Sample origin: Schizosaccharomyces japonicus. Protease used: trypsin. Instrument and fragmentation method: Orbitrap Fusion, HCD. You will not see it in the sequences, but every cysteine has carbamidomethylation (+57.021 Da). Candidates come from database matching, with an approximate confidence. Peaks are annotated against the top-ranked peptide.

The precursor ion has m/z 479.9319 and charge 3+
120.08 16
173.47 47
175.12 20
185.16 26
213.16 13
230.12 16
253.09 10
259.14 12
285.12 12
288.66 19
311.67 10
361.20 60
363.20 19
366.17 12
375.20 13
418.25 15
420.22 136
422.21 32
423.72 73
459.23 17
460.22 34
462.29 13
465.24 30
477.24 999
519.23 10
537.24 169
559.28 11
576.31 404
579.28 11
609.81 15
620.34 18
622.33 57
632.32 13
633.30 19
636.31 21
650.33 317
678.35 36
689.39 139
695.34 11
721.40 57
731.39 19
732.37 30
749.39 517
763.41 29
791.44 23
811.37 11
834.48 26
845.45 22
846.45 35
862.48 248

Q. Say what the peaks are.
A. [(175.12, "y(1)"), (185.16, "internal IV-CO"), (213.16, "internal IV"), (230.12, "y(5)-H2O(2+)"), (253.09, "internal HD"), (259.14, "y(2)-NH3"), (288.66, "y(6)(2+)"), (363.20, "y(3)"), (366.17, "internal HDI"), (375.20, "b(7)(2+)"), (420.22, "y(4)"), (422.21, "b(4)"), (459.23, "y(5)-H2O"), (460.22, "y(5)-NH3"), (465.24, "internal VHDI"), (477.24, "y(5)"), (519.23, "b(5)-H2O"), (537.24, "b(5)"), (559.28, "y(6)-NH3"), (576.31, "y(6)"), (622.33, "a(6)"), (633.30, "b(6)-NH3"), (650.33, "b(6)"), (689.39, "y(7)"), (721.40, "a(7)"), (731.39, "b(7)-H2O"), (732.37, "b(7)-NH3"), (749.39, "b(7)"), (834.48, "a(8)"), (845.45, "b(8)-NH3"), (862.48, "b(8)")]

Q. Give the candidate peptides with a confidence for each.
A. ANVHDIVLVGGSTR
Est. probability: 0.99

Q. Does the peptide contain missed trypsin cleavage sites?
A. Missed cleavages: none.

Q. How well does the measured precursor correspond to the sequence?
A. Using the theoretical m/z of 479.9318, one obtains an error of +0.2 ppm.